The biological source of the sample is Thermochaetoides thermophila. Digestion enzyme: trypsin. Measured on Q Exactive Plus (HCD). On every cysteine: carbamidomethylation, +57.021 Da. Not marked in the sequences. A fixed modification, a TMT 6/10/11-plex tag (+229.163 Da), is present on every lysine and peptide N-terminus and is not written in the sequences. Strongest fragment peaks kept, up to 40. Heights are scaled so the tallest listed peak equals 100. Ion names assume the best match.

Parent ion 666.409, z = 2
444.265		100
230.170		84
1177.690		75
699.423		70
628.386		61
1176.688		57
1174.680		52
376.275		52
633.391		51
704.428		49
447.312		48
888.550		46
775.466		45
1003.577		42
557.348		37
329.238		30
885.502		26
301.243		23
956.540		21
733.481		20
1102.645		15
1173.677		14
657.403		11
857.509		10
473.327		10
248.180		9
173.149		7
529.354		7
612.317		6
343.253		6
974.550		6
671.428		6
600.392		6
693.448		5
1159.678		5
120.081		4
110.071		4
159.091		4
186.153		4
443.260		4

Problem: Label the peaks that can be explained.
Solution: 376.275 [y1 +K], 447.312 [y2 +A], 633.391 [y3 +W], 704.428 [y4 +A], 775.466 [y5 +A], 888.550 [y6 +L], 1003.577 [y7 +D], 329.238 [b1 +V], 444.265 [b2 +D], 557.348 [b3 +L], 628.386 [b4 +A], 699.423 [b5 +A], 885.502 [b6 +W], 956.540 [b7 +A], 301.243 [a1], 529.354 [a3], 600.392 [a4], 671.428 [a5], 857.509 [a6], 657.403 [p-H2O 2+], 159.091 [immonium W], 230.170 [cleaved tag]

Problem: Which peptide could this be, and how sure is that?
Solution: VDLAAWAK
Confidence: confident

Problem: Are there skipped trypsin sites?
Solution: Missed cleavages: none.